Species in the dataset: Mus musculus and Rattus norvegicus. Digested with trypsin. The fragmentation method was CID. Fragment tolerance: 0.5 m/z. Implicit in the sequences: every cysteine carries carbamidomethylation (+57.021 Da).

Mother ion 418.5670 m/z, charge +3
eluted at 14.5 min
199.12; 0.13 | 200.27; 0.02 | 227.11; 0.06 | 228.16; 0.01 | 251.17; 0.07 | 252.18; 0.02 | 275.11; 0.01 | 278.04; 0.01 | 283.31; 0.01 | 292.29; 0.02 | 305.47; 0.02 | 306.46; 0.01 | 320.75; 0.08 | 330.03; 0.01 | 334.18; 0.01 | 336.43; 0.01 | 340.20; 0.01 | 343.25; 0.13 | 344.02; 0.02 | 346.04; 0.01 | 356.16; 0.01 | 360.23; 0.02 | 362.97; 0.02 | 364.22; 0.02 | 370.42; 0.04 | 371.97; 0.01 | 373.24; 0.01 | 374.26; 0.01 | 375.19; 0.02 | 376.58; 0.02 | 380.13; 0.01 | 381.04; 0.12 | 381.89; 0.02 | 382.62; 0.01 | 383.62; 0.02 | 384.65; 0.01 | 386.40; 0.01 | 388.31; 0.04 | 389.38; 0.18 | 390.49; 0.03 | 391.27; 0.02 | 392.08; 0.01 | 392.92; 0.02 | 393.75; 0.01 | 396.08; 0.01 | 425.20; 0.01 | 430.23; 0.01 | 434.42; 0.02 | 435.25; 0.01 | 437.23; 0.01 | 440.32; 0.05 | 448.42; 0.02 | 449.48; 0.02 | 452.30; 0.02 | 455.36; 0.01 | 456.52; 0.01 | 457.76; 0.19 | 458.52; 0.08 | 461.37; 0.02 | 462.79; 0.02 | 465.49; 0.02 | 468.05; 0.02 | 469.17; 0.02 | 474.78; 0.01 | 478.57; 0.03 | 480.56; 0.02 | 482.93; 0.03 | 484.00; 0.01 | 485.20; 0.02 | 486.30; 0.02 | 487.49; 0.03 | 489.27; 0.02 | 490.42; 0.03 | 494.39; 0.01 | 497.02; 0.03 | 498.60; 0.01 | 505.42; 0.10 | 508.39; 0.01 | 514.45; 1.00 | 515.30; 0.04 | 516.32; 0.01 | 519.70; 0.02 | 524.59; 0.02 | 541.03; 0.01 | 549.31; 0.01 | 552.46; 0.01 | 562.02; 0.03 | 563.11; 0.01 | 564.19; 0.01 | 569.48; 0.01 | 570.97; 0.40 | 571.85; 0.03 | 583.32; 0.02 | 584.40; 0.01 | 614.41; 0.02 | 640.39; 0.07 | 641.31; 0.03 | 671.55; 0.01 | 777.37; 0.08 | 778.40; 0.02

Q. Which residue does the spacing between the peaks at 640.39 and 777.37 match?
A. The gap equals 136.98 and corresponds to histidine (H), which has a residue mass of 137.06.

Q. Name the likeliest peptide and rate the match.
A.
- ILIHHGPSHSR 99%

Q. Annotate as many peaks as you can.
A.
199.12,a_2
227.11,b_2
292.29,y_5²⁺
320.75,y_6²⁺
343.25,y_9³⁺
381.04,y_10³⁺ or y_3-H2O
389.38,y_7²⁺
457.76,y_8²⁺
497.02,b_9²⁺
505.42,y_9-H2O²⁺
514.45,y_9²⁺
570.97,y_10²⁺
583.32,y_5
584.40,y_5 isotope
614.41,b_5
640.39,y_6
641.31,y_6 isotope
777.37,y_7
778.40,y_7 isotope

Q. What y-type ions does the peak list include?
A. y5, y6, y7, y8, y9 and y10.